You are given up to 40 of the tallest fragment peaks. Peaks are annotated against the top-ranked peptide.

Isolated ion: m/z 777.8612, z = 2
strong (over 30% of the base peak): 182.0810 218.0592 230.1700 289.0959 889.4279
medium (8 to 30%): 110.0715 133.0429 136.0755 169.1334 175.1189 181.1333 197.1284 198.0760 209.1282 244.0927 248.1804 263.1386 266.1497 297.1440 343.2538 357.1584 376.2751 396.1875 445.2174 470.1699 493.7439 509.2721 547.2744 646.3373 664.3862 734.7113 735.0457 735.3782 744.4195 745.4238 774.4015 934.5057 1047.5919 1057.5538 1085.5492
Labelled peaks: 889.4279: b6; 289.0959: int C[Carbamidomethyl]GA; 230.1700: intact tag; 182.0810: y1; 774.4015: b5; 646.3373: b4; 1085.5492: b8; 133.0429: immonium C(cam); 547.2744: b3; 470.1699: y4; 136.0755: immonium Y; 357.1584: int PVC[Carbamidomethyl]; 1057.5538: a8
Candidate sequences: {"[TMT6plex]-GEMVQDPVC[Carbamidomethyl]GAY": "99%"}
Modifications: a TMT 6/10/11-plex tag on the N-terminus and carbamidomethylation on C9
Matched intensity: 49%
Observed mass: 1553.708 Da
Specificity: one end was not made by the enzyme

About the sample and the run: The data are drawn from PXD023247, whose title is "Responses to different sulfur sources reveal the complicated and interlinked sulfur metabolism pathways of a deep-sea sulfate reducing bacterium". This one is from Oceanidesulfovibrio marinus. The sample: run type: fraction series; strain: CS1; material: cells. The protein sample was treated with trypsin for digestion. Tandem mass spectra were obtained on Q Exactive Plus by means of HCD fragmentation.